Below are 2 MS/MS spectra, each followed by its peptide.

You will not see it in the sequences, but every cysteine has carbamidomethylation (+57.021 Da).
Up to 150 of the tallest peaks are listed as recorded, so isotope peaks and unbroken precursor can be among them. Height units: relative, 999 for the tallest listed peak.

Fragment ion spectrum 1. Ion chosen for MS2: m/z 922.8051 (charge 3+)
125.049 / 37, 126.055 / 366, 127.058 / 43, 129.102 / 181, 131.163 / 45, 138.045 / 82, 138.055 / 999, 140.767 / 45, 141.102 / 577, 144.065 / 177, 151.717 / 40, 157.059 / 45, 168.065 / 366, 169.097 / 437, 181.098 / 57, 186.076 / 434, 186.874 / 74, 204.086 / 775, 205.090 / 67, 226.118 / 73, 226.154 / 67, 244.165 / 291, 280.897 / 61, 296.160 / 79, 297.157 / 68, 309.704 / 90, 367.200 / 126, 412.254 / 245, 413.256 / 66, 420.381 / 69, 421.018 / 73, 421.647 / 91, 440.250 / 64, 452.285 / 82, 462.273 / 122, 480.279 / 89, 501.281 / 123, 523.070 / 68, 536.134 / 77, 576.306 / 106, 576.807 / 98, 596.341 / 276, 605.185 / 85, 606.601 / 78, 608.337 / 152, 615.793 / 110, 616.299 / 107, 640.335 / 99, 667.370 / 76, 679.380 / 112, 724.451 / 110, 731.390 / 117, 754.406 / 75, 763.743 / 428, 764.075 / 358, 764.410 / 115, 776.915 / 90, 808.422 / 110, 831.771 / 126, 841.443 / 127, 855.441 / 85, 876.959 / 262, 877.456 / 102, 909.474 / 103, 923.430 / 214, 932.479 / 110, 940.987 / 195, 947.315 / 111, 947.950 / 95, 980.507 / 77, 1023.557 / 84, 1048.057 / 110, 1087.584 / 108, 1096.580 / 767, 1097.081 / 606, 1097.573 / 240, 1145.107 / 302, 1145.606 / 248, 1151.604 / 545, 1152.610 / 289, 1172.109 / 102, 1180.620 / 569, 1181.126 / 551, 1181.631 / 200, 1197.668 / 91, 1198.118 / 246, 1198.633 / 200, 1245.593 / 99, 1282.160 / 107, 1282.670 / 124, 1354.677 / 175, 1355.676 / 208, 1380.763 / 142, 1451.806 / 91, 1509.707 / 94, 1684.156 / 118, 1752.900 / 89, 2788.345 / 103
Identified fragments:
y2 +PK: 244.165
y4 +PA: 412.254
y6 +PS: 596.341
y7 +A: 667.370
y8 +S: 754.406
y9 +T: 855.441
y12 +PQA: 1151.604
y12^2: 576.306
y14 +TK: 1380.763
y15 +A: 1451.806
y16^2 +T: 776.915
y17^2 +E: 841.443
y18 +A: 1752.900
y18^2: 876.959
y19^2 +Q: 940.987
y21^2 +TL: 1048.057
y22^2 +P: 1096.580
y22^3: 731.390
y23^2 +P: 1145.107
y23^3: 763.743
b2 +AP: 169.097
b4 +PT: 367.200
b5 +L: 480.279
b6 +Q: 608.337
b7 +A: 679.380
b8 +E: 808.422
b9 +T: 909.474
b10 +A: 980.507
y1-18: 129.102
y2-18: 226.154
y19-17^2: 932.479
y22-18^2: 1087.584
b5-18: 462.273
a2: 141.102
a5: 452.285
HexNAc fragment: 138.055
HexNAc fragment: 144.065
HexNAc-2H2O: 168.065
HexNAc-H2O: 186.076
HexNAc: 204.086
Y0^2: 1180.620
Y1^2: 1282.160
PQ internal: 226.118
PPT internal: 296.160
PQA internal: 297.157
PTLQ internal: 440.250
HexNAc iso1: 205.090
y4 iso1: 413.256
y12^2 iso1: 576.807
y23^3 iso1: 764.075
y23^3 iso2: 764.410
y18^2 iso1: 877.456
y22^2 iso1: 1097.081
y22^2 iso2: 1097.573
y23^2 iso1: 1145.606
y12 iso1: 1152.610
Y0^2 iso1: 1181.126
Y0^2 iso2: 1181.631
Y1^2 iso1: 1282.670
Candidate: APPTLQAETATKPQATSAPSPAPK with O-linked sugar of composition HexNAc2 (+406.159 Da); the site is not settled
Estimated probability: 0.90

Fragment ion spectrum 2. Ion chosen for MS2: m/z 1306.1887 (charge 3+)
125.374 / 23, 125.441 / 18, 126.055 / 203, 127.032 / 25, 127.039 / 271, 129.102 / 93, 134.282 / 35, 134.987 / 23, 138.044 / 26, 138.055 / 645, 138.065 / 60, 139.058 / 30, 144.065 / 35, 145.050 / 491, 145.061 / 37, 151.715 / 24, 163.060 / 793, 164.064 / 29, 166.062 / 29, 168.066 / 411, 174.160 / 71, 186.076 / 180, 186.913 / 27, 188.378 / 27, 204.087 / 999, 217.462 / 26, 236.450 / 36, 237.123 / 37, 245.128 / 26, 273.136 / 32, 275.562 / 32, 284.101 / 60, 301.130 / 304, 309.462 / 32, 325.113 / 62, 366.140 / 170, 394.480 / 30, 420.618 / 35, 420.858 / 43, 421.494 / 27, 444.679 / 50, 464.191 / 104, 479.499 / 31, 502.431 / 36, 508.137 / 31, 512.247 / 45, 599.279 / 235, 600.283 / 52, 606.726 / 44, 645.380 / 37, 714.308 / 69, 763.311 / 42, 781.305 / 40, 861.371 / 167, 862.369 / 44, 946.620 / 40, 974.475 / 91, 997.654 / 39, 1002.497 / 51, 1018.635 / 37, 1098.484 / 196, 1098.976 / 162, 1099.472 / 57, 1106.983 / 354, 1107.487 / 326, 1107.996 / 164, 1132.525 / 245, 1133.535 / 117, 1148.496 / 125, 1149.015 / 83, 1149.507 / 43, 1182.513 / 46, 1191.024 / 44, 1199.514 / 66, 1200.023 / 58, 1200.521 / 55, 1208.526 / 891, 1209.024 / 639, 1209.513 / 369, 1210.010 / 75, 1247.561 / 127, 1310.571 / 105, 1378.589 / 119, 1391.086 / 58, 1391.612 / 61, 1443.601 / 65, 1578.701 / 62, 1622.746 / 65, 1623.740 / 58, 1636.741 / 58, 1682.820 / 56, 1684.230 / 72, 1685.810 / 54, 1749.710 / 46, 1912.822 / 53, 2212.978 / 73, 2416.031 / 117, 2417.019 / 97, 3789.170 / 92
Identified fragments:
y4: 512.247
y5 +S: 599.279
y6 +D: 714.308
y7 +F: 861.371
y8 +L: 974.475
y10 +GT: 1132.525
y11 +D: 1247.561
y12 +M: 1378.589
y14 +SL: 1578.701
y17 +YNG: 1912.822
b2 +YH: 301.130
b3 +Y: 464.191
y2-17: 245.128
a2: 273.136
HexNAc fragment: 138.055
HexNAc fragment: 144.065
HexNAc-2H2O: 168.066
HexNAc-H2O: 186.076
HexNAc: 204.087
HexHexNAc: 366.140
Y0^2: 1106.983
Y1^2: 1208.526
Y3^2: 1391.086
Y0: 2212.978
Y1: 2416.031
GS internal: 145.061
HexNAc fragment iso1: 139.058
y5 iso1: 600.283
y7 iso1: 862.369
Y0^2 iso1: 1107.487
Y0^2 iso2: 1107.996
y10 iso1: 1133.535
Y1^2 iso1: 1209.024
Y1 iso1: 2417.019
Candidate: YHYN[Glycan:HexNAc2Hex8]GSLMDGTLFDSSYSR picked at isotope +1
Estimated probability: 0.90
Formula: C161H243N27O83S
Bonds covered: 11 of 18

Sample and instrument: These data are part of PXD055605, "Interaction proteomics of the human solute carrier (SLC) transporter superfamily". Origin (species): Homo sapiens. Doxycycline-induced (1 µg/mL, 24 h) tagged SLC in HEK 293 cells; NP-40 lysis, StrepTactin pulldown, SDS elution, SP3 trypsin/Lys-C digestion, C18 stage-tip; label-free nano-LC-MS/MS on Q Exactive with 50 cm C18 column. Peptides were generated by digestion with trypsin. Mass spectrometer: Q Exactive. Fragmentation method: HCD.